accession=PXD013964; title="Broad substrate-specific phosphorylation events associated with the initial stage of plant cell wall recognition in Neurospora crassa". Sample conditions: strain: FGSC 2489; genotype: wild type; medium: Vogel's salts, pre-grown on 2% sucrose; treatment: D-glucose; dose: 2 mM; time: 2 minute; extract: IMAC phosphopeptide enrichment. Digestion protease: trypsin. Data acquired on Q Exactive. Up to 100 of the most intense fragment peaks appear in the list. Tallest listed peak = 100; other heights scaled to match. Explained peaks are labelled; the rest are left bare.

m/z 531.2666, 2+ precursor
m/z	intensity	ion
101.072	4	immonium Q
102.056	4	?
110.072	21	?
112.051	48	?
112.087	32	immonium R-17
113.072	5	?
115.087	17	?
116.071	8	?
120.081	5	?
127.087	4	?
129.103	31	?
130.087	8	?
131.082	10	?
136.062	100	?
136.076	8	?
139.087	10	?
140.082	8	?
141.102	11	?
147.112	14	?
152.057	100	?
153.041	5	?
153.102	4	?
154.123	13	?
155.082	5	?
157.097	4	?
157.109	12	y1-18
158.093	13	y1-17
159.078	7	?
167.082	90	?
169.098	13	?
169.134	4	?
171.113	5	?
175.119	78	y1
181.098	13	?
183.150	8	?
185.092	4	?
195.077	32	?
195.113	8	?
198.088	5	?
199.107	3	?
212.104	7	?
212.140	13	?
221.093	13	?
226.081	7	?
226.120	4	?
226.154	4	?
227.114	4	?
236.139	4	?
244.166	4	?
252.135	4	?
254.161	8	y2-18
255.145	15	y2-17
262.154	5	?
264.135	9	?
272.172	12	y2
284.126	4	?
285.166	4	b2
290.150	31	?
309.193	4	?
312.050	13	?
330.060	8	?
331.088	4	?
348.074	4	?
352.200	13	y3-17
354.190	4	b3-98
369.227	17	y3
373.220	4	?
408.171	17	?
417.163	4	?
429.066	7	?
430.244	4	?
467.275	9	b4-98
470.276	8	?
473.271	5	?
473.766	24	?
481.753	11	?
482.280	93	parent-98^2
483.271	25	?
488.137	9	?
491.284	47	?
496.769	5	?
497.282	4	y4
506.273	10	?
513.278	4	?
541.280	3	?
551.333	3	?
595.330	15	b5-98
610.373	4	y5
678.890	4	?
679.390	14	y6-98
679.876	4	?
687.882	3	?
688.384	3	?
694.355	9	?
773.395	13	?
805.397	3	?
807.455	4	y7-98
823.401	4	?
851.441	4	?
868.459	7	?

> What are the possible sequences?
RQS[+79.9663]LQPPR, probability 0.99

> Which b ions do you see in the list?
b2.